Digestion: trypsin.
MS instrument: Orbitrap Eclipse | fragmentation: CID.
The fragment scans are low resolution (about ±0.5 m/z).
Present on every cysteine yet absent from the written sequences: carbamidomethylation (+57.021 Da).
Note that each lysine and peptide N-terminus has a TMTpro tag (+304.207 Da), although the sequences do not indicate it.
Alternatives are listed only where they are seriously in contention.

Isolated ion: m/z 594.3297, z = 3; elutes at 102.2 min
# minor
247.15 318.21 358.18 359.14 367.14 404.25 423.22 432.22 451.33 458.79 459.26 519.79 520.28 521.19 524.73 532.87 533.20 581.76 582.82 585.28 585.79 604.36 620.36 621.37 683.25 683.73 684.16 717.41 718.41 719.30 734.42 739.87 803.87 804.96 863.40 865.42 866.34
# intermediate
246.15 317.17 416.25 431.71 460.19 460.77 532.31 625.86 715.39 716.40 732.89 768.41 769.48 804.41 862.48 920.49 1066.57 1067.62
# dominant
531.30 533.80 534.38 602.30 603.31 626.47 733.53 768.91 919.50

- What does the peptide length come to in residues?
  It contains 14 residues.

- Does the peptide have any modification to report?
  Nope.

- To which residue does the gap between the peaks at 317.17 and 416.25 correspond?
  The spacing comes out at 99.08. That corresponds to valine (V), residue mass 99.07.

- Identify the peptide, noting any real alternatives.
  VTDLEGFLADVAAR (prob. 99%)

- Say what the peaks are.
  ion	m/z
b7++	533.80
b12++	768.91
y6	602.30
y5	531.30
y9 or b6	919.50
y6 M+1	603.31
y2	246.15
b9++	625.86
y7	715.39
b11++	732.89
y7 M+1	716.40
b13++	804.41
y3	317.17
y4	416.25
b7	1066.57
y8 or b5	862.48
b7 M+1	1067.62
y8++	431.71
b3	620.36
b1	404.25
y6-NH3	585.28
y7++	358.18
b3 M+1	621.37